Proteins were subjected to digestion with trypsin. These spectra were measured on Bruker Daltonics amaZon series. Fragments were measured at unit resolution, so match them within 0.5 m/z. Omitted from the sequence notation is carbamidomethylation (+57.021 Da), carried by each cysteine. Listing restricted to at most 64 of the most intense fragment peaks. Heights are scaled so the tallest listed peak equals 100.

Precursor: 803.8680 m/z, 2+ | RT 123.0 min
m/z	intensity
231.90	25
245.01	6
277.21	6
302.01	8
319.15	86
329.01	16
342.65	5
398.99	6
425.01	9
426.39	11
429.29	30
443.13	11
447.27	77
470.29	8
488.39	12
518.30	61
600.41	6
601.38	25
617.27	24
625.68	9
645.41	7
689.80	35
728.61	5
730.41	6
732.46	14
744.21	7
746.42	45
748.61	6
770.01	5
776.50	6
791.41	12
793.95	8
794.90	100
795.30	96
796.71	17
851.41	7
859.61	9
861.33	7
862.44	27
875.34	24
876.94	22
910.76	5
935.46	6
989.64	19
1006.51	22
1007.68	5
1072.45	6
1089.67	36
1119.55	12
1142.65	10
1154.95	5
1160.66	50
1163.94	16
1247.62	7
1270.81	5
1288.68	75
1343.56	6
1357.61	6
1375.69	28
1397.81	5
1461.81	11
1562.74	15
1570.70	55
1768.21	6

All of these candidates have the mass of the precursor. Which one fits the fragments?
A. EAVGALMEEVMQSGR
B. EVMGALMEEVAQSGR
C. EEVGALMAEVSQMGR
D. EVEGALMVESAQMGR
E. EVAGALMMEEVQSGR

Choice B (EVMGALMEEVAQSGR). Matches among the b and y ions: 8 for A, 19 for B, 5 for C, 6 for D and 9 for E.

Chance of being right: 99%
Marked peaks:
231.90 → y2
319.15 → y3
429.29 → y4-H2O or y8-H2O^2+
447.27 → y4
470.29 → b5-H2O
488.39 → b5
518.30 → y5
600.41 → y6-NH3
601.38 → b6
617.27 → y6
689.80 → y13^2+
730.41 → y14-H2O^2+
732.46 → b7
746.42 → y7
794.90 → prec-H2O^2+
861.33 → b8
875.34 → y8
1006.51 → y9
1007.68 → y9 M+1
1089.67 → b10
1119.55 → y10
1142.65 → b11-H2O
1160.66 → b11
1247.62 → y12
1270.81 → b12-H2O
1288.68 → b12
1357.61 → b13-H2O
1375.69 → b13